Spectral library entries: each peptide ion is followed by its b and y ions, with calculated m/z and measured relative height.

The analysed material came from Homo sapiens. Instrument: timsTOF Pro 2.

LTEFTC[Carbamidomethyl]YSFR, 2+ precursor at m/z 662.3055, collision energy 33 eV
344.182 240 b3
409.219 581 y3
491.250 75 b4
572.283 431 y4
592.298 322 b5
732.313 308 y5
833.361 438 y6
980.429 404 y7
1109.472 999 y8
1210.520 246 y9

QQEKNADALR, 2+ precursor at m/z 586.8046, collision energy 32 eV
359.240 616 y3
474.267 602 y4
545.304 999 y5
628.305 821 b5
699.342 192 b6
814.369 370 b7
885.406 657 b8
998.490 301 b9
1044.543 329 y9

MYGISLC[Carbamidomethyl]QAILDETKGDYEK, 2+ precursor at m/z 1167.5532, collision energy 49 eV
439.219 671 y3
465.217 698 b4
552.249 137 b5
554.246 588 y4
611.267 178 y5
665.333 137 b6
739.362 616 y6
1024.459 356 b9
1084.479 192 y9
1197.563 999 y10
1250.627 150 b11
1310.647 342 y11
1669.774 178 y14

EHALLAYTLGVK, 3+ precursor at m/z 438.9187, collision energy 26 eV
246.181 92 y2
267.109 467 b2
303.203 385 y3
338.146 458 b3
416.287 935 y4
451.230 247 b4
517.334 843 y5
564.314 440 b5
635.351 101 b6
680.398 999 y6
751.435 229 y7
899.462 92 b8
1069.568 92 b10

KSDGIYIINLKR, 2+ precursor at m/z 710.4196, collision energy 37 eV
501.267 543 b5
530.341 999 y4
664.330 119 b6
756.509 228 y6
919.572 684 y7
1089.678 304 y9
1291.737 109 y11

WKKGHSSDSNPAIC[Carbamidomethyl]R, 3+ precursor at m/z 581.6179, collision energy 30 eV
308.665 414 y5²⁺
335.150 246 y2
362.698 431 b6²⁺
443.277 238 b3
448.234 238 y3
463.728 202 b8²⁺
507.244 211 b9²⁺
519.271 202 y4
564.265 664 b10²⁺
616.324 999 y5
650.789 180 y12²⁺
714.836 53 y13²⁺
724.389 44 b6
730.366 110 y6
778.884 229 y14²⁺
811.421 114 b7
817.398 53 y7
926.448 97 b8
1013.480 92 b9
1019.457 150 y9
1106.490 123 y10
1127.523 128 b10

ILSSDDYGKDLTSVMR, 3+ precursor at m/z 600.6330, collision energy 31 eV
227.175 626 b2
492.260 146 y4
503.771 679 y9²⁺
585.303 440 y10²⁺
593.308 373 y5
604.296 133 b11²⁺
642.816 333 y11²⁺
698.336 599 b13²⁺
700.330 333 y12²⁺
706.392 653 y6
743.846 999 y13²⁺
787.362 866 y14²⁺
821.419 266 y7
843.904 133 y15²⁺
949.514 679 y8
1006.535 613 y9
1094.500 133 b10
1169.598 200 y10
1486.684 320 y13

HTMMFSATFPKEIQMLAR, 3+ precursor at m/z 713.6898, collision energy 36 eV
454.194 257 b8²⁺
490.281 440 y4
494.784 257 y8²⁺
501.195 385 b4
543.310 999 y9²⁺
616.845 596 y10²⁺
618.339 92 y5
648.263 183 b5
667.368 440 y11²⁺
731.423 302 y6
806.332 403 b7
819.937 477 y14²⁺
860.466 284 y7
885.458 211 y15²⁺
907.380 119 b8
950.978 247 y16²⁺
988.561 92 y8
1001.502 229 y17²⁺
1054.448 522 b9
1085.614 330 y9
1333.730 110 y11

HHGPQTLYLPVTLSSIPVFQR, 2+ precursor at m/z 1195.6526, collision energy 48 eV
275.125 999 b2
332.147 553 b3
557.258 234 b5
646.367 446 y5
771.390 574 b7
933.515 510 y8
1047.537 531 b9
1343.768 234 y12

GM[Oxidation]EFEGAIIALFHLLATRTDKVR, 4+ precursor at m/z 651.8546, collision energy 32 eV
402.282 444 y3
655.389 185 y11²⁺
728.923 999 y12²⁺
785.465 426 y13²⁺
820.983 204 y14²⁺
934.067 518 y16²⁺
969.586 185 y17²⁺
998.097 906 y18²⁺
1309.770 240 y11

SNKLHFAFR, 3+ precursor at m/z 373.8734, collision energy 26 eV
322.187 682 y2
339.180 888 y5²⁺
393.224 500 y3
443.261 436 b4
540.293 999 y4
580.320 87 b5
677.352 484 y5
790.436 174 y6

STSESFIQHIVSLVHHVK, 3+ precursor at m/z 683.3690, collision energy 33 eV
310.187 92 y5²⁺
383.240 614 y3
405.162 101 b4
410.245 541 y7²⁺
492.194 733 b5
520.299 999 y4
584.851 486 y10²⁺
619.367 211 y5
639.262 449 b6
648.880 458 y11²⁺
705.422 532 y12²⁺
732.452 92 y6
764.904 275 b14²⁺
778.957 302 y13²⁺
819.484 733 y7
822.473 330 y14²⁺
886.994 568 y15²⁺
918.552 449 y8
930.510 412 y16²⁺
981.034 715 y17²⁺
1031.636 266 y9
1168.695 467 y10
1296.754 92 y11
1643.938 119 y14

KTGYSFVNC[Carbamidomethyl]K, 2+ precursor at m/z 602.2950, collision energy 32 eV
421.186 416 y3
450.235 200 b4
667.323 999 y5
754.355 566 y6
917.419 416 y7
974.440 183 y8
1075.488 200 y9

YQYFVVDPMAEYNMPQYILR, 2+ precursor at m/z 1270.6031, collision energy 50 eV
455.193 490 b3
602.261 207 b4
701.329 999 b5
800.398 189 b6
915.425 848 b7
1034.545 509 y8
1197.609 207 y9
1326.651 547 y10
1625.781 189 y13